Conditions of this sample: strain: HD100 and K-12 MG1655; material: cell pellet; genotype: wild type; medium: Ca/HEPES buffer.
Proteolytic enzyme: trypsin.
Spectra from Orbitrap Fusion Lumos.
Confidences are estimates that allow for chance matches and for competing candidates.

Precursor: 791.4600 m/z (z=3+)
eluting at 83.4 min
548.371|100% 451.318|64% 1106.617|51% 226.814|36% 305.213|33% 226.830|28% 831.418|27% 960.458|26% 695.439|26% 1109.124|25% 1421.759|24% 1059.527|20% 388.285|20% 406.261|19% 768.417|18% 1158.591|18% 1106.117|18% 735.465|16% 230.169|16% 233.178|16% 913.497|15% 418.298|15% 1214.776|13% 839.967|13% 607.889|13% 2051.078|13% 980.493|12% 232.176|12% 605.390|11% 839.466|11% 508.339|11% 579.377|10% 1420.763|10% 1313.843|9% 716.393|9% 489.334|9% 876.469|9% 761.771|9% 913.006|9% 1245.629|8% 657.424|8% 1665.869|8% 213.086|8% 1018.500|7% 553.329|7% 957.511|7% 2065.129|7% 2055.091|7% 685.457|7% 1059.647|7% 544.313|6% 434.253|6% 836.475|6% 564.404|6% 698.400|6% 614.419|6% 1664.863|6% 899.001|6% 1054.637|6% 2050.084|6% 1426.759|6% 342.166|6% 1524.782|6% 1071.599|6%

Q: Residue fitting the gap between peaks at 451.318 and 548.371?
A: The observed gap, 97.053, agrees with the residue mass of proline (P), 97.053.

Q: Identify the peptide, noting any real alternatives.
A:
1. [+304.2071]-TFYDEVVSK[+304.2071]FPK[+304.2071]: near certain

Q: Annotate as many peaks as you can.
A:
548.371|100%[y2] 451.318|64%[y1] 1106.617|51%[?] 226.814|36%[?] 305.213|33%[cleaved tag] 226.830|28%[?] 831.418|27%[b4] 960.458|26%[b5] 695.439|26%[y3] 1109.124|25%[?] 1421.759|24%[?] 1059.527|20%[b6] 388.285|20%[?] 406.261|19%[b1] 768.417|18%[?] 1158.591|18%[b7] 1106.117|18%[?] 735.465|16%[?] 230.169|16%[?] 233.178|16%[?] 913.497|15%[?] 418.298|15%[?] 1214.776|13%[y5] 839.967|13%[b9^2+ isotope] 607.889|13%[y5^2+] 2051.078|13%[?] 980.493|12%[?] 232.176|12%[?] 605.390|11%[?] 839.466|11%[b9^2+] 508.339|11%[?] 579.377|10%[?] 1420.763|10%[?] 1313.843|9%[y6] 716.393|9%[b3] 489.334|9%[?] 876.469|9%[?] 761.771|9%[?] 913.006|9%[b10^2+] 1245.629|8%[b8] 657.424|8%[y6^2+] 1665.869|8%[?] 213.086|8%[?] 1018.500|7%[?] 553.329|7%[b2] 957.511|7%[?] 2065.129|7%[?] 2055.091|7%[?] 685.457|7%[?] 1059.647|7%[?] 544.313|6%[?] 434.253|6%[?] 836.475|6%[?] 564.404|6%[?] 698.400|6%[?] 614.419|6%[?] 1664.863|6%[?] 899.001|6%[?] 1054.637|6%[?] 2050.084|6%[?] 1426.759|6%[?] 342.166|6%[?] 1524.782|6%[?] 1071.599|6%[?]